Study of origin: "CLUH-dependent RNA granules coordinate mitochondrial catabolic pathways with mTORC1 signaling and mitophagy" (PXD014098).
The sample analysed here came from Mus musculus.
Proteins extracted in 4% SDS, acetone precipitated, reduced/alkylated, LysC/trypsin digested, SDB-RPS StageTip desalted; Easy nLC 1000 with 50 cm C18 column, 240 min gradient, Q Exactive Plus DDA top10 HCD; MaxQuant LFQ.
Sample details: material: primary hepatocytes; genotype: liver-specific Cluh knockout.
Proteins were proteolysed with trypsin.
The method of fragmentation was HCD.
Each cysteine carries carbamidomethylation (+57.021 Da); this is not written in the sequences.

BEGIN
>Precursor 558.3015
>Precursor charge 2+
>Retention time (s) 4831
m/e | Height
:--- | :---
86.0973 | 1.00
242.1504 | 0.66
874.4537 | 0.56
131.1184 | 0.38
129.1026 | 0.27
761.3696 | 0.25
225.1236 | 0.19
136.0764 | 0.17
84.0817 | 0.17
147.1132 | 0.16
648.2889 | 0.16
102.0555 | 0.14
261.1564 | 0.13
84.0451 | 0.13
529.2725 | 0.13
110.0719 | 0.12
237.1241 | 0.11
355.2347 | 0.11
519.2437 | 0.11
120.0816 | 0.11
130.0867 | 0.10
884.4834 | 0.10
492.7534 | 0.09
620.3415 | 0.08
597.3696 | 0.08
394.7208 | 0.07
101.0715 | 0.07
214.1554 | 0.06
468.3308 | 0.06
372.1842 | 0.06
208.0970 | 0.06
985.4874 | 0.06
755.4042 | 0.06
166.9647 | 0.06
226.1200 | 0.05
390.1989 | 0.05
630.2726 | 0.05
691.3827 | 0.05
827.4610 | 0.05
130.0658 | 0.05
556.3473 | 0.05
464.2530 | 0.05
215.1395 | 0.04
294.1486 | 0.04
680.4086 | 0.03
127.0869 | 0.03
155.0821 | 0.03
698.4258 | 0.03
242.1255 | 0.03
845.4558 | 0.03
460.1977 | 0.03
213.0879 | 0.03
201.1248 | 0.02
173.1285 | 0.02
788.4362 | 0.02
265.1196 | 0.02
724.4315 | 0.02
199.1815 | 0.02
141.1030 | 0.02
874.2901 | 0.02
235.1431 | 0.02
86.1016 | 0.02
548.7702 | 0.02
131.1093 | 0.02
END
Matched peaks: 147.11 = y1 +K, 261.16 = y2 +N, 390.20 = y3 +E, 519.24 = y4 +E, 648.29 = y5 +E, 761.37 = y6 +L, 874.45 = y7 +L, 242.15 = b2 +LQ, 355.23 = b3 +L, 129.10 = y1-H2O, 130.09 = y1-NH3, 630.27 = y5-H2O, 985.49 = y8-NH3, 492.75 = y8-H2O++, 225.12 = b2-NH3, 214.16 = a2, 84.05 = E-H2O immonium, 84.08 = K-NH3 immonium, 86.10 = L/I immonium, 101.07 = Q immonium, 102.06 = E immonium
Proposed peptide: LQLLEEENK, confident
Molecular formula: C48H82N12O18
Monoisotopic mass: 1114.5870 Da
Mass error: +1.3 ppm
Explained intensity: 64%
Cleavages seen: 7 of 8
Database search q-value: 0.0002
Likely also present: RVLVETEGPAGVAVM[+15.9949]K (3+, m/z 557.98): 294.15 = y2, 464.25 = y4, 468.33 = b4, 597.37 = b5, 620.34 = y6, 691.38 = y7, 698.43 = b6, 788.44 = y8, 827.46 = b7, 845.46 = y9, 884.48 = b8